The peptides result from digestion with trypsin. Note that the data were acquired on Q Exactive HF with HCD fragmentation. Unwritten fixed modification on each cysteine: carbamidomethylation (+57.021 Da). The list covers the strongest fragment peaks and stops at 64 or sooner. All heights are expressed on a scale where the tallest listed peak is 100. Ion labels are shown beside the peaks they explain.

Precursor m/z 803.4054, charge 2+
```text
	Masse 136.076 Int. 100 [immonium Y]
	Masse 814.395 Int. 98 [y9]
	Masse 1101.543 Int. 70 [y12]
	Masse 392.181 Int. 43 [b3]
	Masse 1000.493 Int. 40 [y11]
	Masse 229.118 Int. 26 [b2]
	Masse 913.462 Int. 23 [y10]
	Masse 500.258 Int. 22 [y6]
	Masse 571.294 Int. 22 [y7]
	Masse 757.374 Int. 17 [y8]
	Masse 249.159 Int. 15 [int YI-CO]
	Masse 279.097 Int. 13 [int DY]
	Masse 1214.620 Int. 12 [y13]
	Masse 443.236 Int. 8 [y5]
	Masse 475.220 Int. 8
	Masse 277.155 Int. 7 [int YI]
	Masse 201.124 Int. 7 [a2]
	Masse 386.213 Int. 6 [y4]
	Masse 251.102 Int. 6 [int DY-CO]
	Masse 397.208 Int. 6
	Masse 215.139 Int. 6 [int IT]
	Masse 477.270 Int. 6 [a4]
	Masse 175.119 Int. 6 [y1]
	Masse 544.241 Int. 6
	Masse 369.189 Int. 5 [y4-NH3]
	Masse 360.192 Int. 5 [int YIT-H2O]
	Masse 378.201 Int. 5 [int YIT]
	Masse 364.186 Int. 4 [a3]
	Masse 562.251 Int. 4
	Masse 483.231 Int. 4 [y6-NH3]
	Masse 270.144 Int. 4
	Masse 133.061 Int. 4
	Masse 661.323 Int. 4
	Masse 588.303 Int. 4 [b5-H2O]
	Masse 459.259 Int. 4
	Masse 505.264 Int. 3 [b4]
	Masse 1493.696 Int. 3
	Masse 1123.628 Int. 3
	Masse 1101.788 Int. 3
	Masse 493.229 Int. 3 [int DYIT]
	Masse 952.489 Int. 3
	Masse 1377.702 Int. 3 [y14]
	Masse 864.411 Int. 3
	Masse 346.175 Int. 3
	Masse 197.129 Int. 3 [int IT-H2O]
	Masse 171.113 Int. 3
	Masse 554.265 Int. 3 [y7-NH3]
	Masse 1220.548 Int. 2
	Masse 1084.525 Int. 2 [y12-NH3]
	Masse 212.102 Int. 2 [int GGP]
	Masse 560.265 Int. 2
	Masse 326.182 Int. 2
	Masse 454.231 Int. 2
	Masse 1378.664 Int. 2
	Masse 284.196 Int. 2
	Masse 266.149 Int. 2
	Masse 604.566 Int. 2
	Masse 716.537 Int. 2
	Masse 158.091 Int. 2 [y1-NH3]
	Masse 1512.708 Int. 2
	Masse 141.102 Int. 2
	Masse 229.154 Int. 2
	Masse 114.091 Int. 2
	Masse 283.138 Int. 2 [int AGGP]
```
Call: IDYITSVGWAGGPGGR
Match probability: 99%
Could also be: nothing close
Elemental formula: C72H108N20O22 | Precursor error: +1.0 ppm | Intensity explained: 88% | Bond coverage: 12 of 15 | Observed mass: 1604.796 Da | Stretches of unproven order: I1-D2, P13-G15